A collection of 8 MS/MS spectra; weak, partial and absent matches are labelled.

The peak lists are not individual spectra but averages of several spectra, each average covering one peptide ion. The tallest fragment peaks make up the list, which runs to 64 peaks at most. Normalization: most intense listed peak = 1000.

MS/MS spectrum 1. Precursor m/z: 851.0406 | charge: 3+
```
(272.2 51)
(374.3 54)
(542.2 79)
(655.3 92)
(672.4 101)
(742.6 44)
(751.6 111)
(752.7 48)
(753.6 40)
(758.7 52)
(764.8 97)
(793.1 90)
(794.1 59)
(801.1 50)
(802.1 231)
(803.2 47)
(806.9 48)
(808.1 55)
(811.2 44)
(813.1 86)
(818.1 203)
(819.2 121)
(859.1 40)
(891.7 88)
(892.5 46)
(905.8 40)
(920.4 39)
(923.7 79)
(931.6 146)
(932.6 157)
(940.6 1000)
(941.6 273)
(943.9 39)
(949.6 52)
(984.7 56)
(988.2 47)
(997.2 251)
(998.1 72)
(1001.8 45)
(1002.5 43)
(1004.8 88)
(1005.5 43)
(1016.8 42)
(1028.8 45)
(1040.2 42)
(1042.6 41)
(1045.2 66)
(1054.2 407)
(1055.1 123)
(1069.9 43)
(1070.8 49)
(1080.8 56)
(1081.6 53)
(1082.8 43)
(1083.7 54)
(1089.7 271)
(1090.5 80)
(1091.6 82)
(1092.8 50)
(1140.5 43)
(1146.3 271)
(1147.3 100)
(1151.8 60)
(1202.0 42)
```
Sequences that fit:
- MELANIYNTFNTNFHSSNT(ph)PR: 40%
- MELANIYNTFNTNFHSS(ph)NTPR: 20%
- MELANIYNTFNTNFHS(ph)SNTPR: 20%
- MELANIYNT(ph)FNTNFHSSNTPR: 5%
These differ only in where the modification sits.
Matched peaks for the leading candidate: 272.2 y2, 374.3 b3, 542.2 b5-NH3, 655.3 b6-NH3, 672.4 b6, 751.6 y12^2+, 802.1 y13^2+, 859.1 y14^2+, 891.7 y15-H3PO4^2+, 931.6 y15-H2O^2+ or b8-H2O, 940.6 y15^2+, 997.2 y16^2+, 1004.8 y17-H3PO4^2+, 1054.2 y17^2+, 1089.7 y18^2+, 1091.6 b19-H3PO4^2+, 1146.3 y19^2+

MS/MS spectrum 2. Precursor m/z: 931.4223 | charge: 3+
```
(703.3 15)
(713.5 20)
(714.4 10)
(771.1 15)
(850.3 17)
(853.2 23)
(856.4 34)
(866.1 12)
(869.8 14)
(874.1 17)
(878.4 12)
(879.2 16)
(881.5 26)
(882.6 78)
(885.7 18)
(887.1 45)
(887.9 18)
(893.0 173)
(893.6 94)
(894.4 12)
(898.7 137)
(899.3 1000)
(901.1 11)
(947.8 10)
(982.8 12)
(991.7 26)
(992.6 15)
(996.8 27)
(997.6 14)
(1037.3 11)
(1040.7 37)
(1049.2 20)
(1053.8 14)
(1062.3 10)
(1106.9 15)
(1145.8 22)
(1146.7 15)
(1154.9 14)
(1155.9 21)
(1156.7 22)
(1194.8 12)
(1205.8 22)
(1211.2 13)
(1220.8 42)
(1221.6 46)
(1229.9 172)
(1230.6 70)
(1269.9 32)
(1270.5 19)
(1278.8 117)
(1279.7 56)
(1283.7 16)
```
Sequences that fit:
- HVFVDDTKKENINNTHVNS(ph)DEEK: 85%
Formula: C114H179N34O46P
Matched peaks: 899.3 prec-H3PO4^3+, 991.7 y17-H3PO4^2+, 996.8 b17^2+, 1145.8 b20-H3PO4^2+, 1229.9 y21-H3PO4^2+, 1278.8 y21^2+

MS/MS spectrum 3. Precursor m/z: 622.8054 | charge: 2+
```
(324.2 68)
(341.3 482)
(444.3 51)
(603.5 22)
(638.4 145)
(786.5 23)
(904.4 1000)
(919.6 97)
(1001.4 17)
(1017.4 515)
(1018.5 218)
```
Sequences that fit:
- NLISNIFS(ph)TR: 35%
- NLISNIFST(ph)R: 25%
These differ only in where the modification sits.
Matched peaks for the leading candidate: 324.2 b3-NH3, 341.3 b3, 638.4 b6-NH3, 904.4 y7, 919.6 y8-H3PO4, 1017.4 y8, 1018.5 y8 iso1

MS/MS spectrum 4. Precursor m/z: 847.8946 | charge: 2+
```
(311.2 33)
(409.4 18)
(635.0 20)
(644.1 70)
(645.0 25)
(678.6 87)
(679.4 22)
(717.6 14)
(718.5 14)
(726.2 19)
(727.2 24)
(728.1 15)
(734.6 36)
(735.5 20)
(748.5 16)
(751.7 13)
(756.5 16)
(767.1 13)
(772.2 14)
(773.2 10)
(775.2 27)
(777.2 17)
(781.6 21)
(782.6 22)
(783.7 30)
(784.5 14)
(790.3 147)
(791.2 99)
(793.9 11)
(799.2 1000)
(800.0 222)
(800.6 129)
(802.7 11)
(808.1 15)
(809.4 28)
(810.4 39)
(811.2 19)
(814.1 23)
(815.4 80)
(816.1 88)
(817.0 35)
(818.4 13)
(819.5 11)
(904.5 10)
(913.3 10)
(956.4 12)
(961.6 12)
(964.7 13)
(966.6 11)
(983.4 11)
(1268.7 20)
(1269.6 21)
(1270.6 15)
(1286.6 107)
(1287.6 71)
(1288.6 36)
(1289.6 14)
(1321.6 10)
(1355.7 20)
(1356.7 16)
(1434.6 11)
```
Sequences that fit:
- LKS(ph)PPKDDMNDINK: 99%
Formula: C68H116N19O27PS
Matched peaks: 311.2 b3-H3PO4, 644.1 y11^2+, 678.6 y12-H3PO4^2+, 727.2 y12^2+, 748.5 b7-H3PO4, 782.6 y13-H2O^2+, 799.2 prec-H3PO4^2+, 1269.6 y11-NH3, 1270.6 y11-NH3 iso1, 1286.6 y11, 1287.6 y11 iso1, 1355.7 y12-H3PO4, 1356.7 y12-H3PO4 iso1

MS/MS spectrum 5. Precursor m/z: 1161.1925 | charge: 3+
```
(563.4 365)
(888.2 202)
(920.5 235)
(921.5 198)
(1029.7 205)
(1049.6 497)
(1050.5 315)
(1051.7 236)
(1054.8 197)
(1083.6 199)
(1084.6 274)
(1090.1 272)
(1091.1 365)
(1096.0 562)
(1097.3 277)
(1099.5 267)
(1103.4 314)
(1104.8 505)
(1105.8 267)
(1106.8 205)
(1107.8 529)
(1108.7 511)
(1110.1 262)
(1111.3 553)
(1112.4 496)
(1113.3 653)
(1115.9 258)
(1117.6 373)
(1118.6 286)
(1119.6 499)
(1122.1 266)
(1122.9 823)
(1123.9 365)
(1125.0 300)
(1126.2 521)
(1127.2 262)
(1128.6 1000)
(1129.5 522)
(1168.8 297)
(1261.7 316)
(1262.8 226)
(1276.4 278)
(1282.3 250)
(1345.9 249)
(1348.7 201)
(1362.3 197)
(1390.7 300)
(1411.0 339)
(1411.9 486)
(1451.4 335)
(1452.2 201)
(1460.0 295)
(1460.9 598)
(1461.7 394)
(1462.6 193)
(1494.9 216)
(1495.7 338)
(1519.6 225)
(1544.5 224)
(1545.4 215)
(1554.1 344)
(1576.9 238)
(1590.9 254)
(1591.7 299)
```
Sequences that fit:
- VS(ph)VHEGSTTEQILDESVAEEIVEEEVSVDDK: 30%
- VSVHEGS(ph)TTEQILDESVAEEIVEEEVSVDDK: 30%
- VSVHEGST(ph)TEQILDESVAEEIVEEEVSVDDK: 15%
- VSVHEGSTT(ph)EQILDESVAEEIVEEEVSVDDK: 15%
These differ only in where the modification sits.
Matched peaks for the leading candidate: 563.4 y5, 920.5 y8, 1049.6 y9, 1050.5 y9 iso1, 1111.3 b20^2+, 1128.6 prec-H3PO4^3+, 1261.7 y11, 1262.8 y11 iso1, 1348.7 b12, 1390.7 y12, 1411.0 b25^2+, 1451.4 b26-H2O^2+, 1494.9 b27-H2O^2+, 1544.5 b28-H2O^2+, 1590.9 y14, 1591.7 y14 iso1

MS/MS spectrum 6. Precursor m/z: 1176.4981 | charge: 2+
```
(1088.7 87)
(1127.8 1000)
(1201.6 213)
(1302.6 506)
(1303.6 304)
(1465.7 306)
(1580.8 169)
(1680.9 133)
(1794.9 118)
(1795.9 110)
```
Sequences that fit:
- GGS(ph)FENTNYTNDC(cam)LLYIYK: 85%
Formula: C101H147N24O37PS
Matched peaks: 1127.8 prec-H3PO4^2+, 1201.6 y9, 1302.6 y10, 1303.6 y10 iso1, 1465.7 y11, 1680.9 y13, 1794.9 y14, 1795.9 y14 iso1

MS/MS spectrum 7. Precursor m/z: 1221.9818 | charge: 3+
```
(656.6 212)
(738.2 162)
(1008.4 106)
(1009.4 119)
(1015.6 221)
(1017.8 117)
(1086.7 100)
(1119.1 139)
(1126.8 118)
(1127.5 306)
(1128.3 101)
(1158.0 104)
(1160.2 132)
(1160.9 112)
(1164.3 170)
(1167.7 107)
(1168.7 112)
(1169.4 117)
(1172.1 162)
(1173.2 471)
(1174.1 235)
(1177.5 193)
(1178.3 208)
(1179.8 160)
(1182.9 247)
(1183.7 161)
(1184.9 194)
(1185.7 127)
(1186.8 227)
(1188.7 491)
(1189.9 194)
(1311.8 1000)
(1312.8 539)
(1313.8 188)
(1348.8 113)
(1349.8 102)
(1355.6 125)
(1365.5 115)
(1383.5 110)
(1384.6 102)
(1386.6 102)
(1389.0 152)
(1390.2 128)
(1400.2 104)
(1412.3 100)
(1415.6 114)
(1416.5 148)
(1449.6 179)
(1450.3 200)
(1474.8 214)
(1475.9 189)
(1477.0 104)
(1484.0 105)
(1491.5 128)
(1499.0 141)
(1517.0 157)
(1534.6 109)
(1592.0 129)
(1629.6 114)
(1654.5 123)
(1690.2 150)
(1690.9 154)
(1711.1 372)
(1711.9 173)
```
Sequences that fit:
- GEVPVDAVYEDDKVIAFNDIYPQAPVHIIVIPK: 90%
Formula: C171H263N39O50
Matched peaks: 656.6 y12^2+, 1015.6 y9, 1086.7 y10, 1160.2 y31^3+, 1173.2 b32^3+, 1177.5 b21^2+, 1311.8 y12, 1312.8 y12 iso1, 1449.6 y25^2+, 1474.8 y13, 1475.9 y13 iso1, 1499.0 y26^2+, 1534.6 y27^2+, 1592.0 y28^2+, 1629.6 b15, 1654.5 b30^2+, 1690.2 y30^2+, 1711.1 b31^2+

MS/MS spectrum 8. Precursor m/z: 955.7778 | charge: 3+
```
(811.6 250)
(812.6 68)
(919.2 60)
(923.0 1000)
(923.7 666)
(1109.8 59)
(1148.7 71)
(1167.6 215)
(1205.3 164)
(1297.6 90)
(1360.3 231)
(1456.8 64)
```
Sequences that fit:
- TLIENLNS(ph)DKTFLENNQYTDEGVK: 45%
- TLIENLNSDKT(ph)FLENNQYTDEGVK: 25%
- T(ph)LIENLNSDKTFLENNQYTDEGVK: 20%
These differ only in where the modification sits.
Matched peaks for the leading candidate: 811.6 y7, 812.6 y7 iso1, 923.0 prec-H3PO4^3+, 1109.8 b18^2+, 1167.6 y10, 1205.3 y20^2+, 1360.3 b23^2+, 1456.8 b12

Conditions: The biological material was derived from Plasmodium falciparum. Fragmentation was done with CID. The fragment scans are low resolution (about ±0.5 m/z).